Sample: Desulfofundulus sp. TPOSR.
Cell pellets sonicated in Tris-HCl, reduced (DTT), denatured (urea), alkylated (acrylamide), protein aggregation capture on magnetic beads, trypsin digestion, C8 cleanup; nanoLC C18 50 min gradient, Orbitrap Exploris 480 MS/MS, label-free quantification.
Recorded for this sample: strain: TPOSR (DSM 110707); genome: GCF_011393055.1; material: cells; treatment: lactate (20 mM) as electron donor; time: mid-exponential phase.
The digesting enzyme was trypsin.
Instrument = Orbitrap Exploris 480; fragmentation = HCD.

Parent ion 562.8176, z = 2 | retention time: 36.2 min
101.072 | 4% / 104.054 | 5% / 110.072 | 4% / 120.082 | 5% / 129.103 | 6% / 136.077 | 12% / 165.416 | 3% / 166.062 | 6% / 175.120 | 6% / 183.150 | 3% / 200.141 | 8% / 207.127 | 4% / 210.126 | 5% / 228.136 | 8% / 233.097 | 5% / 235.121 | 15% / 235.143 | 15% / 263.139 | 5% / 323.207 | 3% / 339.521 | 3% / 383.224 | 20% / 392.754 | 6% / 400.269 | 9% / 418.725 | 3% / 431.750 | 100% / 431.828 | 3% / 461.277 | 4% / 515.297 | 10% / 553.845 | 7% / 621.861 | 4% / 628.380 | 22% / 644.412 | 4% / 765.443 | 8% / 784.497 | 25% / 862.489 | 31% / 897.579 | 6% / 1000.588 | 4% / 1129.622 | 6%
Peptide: YVPHIDKPR
Confidence: high
Modifications: none
Molecular formula: C52H81N15O13
Monoisotopic mass: 1123.6138 Da
Precursor mass error: +6.1 ppm
Bonds covered: 6 of 8
Specificity: one end was not made by the enzyme
Interpreted peaks:
175.120: y1
400.269: y3
515.297: y4
628.380: y5
765.443: y6
383.224: y6^2
862.489: y7
431.750: y7^2
263.139: b2
418.725: b7-17^2
235.143: a2
207.127: int. PH-28
235.121: int. PH
110.072: imm. H
136.077: imm. Y